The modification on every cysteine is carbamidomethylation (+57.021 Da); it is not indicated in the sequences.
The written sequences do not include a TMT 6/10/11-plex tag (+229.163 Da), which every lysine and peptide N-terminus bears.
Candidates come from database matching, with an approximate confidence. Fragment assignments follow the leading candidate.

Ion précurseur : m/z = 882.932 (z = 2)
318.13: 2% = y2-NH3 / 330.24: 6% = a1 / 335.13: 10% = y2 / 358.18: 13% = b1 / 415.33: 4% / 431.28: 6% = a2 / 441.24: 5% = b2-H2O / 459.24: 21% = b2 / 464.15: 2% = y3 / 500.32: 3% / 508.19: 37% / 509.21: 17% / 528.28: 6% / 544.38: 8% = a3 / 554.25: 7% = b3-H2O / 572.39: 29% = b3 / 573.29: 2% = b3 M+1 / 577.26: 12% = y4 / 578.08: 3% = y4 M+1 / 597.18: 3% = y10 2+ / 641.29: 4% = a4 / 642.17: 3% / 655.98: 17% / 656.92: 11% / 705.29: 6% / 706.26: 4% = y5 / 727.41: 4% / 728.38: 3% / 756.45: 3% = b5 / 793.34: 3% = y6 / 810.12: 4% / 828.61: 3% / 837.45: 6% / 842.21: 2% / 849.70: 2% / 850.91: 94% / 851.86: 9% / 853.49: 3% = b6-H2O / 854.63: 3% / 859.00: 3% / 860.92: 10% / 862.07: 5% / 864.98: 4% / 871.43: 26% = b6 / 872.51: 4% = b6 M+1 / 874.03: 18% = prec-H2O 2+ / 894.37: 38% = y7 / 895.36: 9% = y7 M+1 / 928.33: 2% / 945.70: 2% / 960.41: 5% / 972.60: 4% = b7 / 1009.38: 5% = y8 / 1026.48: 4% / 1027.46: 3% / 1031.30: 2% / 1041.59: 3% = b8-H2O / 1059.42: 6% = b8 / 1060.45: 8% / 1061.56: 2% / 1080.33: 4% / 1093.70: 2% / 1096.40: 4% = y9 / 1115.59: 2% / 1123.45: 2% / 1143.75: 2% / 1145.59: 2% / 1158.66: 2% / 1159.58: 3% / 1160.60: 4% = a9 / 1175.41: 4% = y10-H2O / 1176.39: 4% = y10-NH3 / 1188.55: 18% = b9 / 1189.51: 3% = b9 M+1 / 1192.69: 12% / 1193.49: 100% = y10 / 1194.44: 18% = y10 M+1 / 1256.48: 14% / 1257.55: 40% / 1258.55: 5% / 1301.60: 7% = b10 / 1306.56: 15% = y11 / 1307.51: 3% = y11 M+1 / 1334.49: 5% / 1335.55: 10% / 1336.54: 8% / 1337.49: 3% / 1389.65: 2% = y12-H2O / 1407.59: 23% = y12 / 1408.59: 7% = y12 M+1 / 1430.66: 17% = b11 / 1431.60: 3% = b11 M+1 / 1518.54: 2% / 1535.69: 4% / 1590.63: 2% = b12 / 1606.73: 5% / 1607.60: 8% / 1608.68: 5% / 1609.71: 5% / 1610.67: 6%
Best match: QTLPSDTSELECR (confidence 99%)
Theoretical neutral mass: 1763.8563 Da; Explained intensity: 53%; Backbone bonds with an ion: 12 of 12; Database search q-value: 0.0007; Source protein: Actin-binding protein WASF2 (Wasf2, Q8BH43); Neutral mass: 1763.849 Da

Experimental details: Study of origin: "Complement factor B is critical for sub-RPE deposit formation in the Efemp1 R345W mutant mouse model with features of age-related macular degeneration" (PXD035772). Sample from Mus musculus. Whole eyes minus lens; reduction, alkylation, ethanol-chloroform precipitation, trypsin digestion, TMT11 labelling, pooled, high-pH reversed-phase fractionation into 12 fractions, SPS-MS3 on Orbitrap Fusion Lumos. The proteins were cleaved with trypsin. Note that the data were acquired on Orbitrap Fusion Lumos with CID fragmentation. Fragment masses are of low resolution, good to about 0.5 m/z.